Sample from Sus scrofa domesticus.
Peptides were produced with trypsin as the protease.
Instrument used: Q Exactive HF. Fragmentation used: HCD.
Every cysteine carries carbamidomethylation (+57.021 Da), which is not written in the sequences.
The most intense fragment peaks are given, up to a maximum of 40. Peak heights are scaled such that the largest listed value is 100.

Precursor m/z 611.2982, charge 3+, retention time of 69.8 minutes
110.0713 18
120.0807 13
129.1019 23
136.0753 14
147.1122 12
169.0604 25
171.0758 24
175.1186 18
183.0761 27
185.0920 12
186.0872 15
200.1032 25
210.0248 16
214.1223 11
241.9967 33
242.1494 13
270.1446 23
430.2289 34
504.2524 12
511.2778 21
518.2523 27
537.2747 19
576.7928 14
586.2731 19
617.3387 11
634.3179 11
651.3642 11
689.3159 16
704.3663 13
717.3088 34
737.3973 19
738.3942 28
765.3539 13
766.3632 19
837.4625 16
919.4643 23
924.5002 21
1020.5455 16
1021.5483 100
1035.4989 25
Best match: RWENMPVSQSLQSNR [99%]
Modified residues: none
Formula: C76H122N26O25S
Monoisotopic mass: 1830.8795 Da
Measured neutral mass: 1830.873 Da
Stretches of unproven order: R1-N4, P6-V7, S8-Q9, Q12-N14
Fragment ions:
717.3088,b5
919.4643,y8
586.2731,b4
175.1186,y1
689.3159,a5
704.3663,y6
504.2524,y4
617.3387,y5